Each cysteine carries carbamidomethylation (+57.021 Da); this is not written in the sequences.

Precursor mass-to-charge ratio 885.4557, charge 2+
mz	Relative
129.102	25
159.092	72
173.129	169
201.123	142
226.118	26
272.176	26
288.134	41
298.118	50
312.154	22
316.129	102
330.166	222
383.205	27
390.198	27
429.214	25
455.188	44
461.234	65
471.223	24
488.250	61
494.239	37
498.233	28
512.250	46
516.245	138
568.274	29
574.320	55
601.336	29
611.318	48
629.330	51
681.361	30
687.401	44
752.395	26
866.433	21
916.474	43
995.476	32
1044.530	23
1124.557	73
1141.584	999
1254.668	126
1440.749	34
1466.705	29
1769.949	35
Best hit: TVEWLPQNDLLANEK
Assignment confidence: confident
Modifications: none; Molecular formula: C79H124N20O26; Precursor mass error: -1.5 ppm; Bonds covered: 10 of 14; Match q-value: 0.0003; Measured neutral mass: 1768.897 Da; Stretches of unproven order: T1-V2, N8-D9, N13-K15
Annotation: 390.198: y3+, 461.234: y4+, 574.320: y5+, 687.401: y6+, 916.474: y8+, 1044.530: y9+, 1141.584: y10+, 1254.668: y11+, 1440.749: y12+, 201.123: b2+, 330.166: b3+, 516.245: b4+, 629.330: b5+, 129.102: y1-H2O+, 1124.557: y10-NH3+, 312.154: b3-H2O+, 498.233: b4-H2O+, 611.318: b5-H2O+, 173.129: a2+, 488.250: a4+, 601.336: a5+, 226.118: int. PQ, 288.134: int. EW-CO, 298.118: int. EW-H2O, 316.129: int. EW, 429.214: int. EWL, 455.188: int. PQND, 568.274: int. PQNDL, 681.361: int. PQNDLL, 159.092: W immonium

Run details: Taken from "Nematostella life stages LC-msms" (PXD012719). Taxonomy: Nematostella vectensis. The proteins had been digested by trypsin. Spectrometer: Q Exactive. Processing: isotope clusters collapsed and converted to charge 1; other peaks left as measured.